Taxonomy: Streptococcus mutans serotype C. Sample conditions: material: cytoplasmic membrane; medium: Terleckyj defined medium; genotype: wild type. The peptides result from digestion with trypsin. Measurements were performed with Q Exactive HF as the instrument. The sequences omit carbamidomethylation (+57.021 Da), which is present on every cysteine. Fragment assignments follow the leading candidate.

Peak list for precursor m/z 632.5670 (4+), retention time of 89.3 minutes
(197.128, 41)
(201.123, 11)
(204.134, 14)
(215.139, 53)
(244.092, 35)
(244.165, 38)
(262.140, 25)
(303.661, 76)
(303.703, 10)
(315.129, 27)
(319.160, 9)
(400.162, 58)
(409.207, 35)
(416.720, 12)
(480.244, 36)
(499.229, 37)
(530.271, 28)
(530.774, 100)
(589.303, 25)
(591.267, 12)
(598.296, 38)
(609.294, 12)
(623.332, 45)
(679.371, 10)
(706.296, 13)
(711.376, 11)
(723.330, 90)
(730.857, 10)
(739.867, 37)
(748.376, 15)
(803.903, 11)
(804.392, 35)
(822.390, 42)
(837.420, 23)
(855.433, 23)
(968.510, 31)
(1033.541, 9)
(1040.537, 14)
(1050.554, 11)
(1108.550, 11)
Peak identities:
* 201.123 = internal-LS
* 244.092 = internal-DQ
* 262.140 = y2
* 315.129 = internal-NEA
* 400.162 = b3
* 409.207 = y3
* 480.244 = y4
* 499.229 = b4
* 589.303 = b10 2+
* 598.296 = b5
* 609.294 = y5
* 706.296 = y6-NH3
* 711.376 = b6
* 723.330 = y6
* 730.857 = b13-H2O 2+
* 739.867 = b13 2+
* 803.903 = b14 2+
* 804.392 = y7-H2O
* 822.390 = y7
* 1040.537 = b9
Possible sequences:
1. FDHVVLSELHVSDQVVNEAFDK [99%]
Modified residues: none | Precursor mass error: -0.1 ppm | Share of listed intensity explained: 51% | Cleavages seen: 14 of 21 | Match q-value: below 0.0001 | Protein's organism: Streptococcus mutans | Neutral mass: 2526.239 Da | Order taken from the database: F1-H3, S7-L9, V11-D13, D21-K22